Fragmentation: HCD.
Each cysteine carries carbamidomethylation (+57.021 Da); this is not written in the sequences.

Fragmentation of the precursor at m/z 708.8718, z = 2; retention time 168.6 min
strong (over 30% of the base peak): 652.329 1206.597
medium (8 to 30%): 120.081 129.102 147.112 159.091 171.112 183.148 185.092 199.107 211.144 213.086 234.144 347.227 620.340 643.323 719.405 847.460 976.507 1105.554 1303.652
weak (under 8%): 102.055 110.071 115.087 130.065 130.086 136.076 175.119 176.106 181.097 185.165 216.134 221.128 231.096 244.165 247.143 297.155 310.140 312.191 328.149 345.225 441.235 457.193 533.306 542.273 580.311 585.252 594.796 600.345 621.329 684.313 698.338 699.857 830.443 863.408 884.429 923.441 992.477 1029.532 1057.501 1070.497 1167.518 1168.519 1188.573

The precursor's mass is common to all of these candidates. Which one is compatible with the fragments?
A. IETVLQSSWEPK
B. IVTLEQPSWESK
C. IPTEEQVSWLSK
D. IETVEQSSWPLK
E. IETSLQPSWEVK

C, that is, IPTEEQVSWLSK. Counting the matched b and y ions gives 4 for A, 4 for B, 17 for C, 3 for D and 3 for E.

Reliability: 99%
Fragment annotation:
- 102.055: imm(E)
- 129.102: y1-H2O
- 130.086: y1-NH3
- 147.112: y1
- 159.091: imm(W)
- 171.112: int. PT-CO
- 181.097: int. PT-H2O
- 183.148: a2
- 199.107: int. PT
- 211.144: b2
- 213.086: int. TE-H2O
- 216.134: y2-H2O
- 231.096: int. TE
- 234.144: y2
- 310.140: int. PTE-H2O
- 312.191: b3
- 328.149: int. PTE
- 347.227: y3
- 441.235: b4
- 457.193: int. PTEE
- 533.306: y4
- 585.252: int. PTEEQ
- 594.796: y10-H2O++
- 620.340: y5
- 643.323: y11-H2O++
- 652.329: y11++
- 684.313: int. PTEEQV
- 698.338: b6
- 699.857: precursor-H2O++
- 719.405: y6
- 830.443: y7-NH3
- 847.460: y7
- 884.429: b8
- 976.507: y8
- 1105.554: y9
- 1206.597: y10
- 1303.652: y11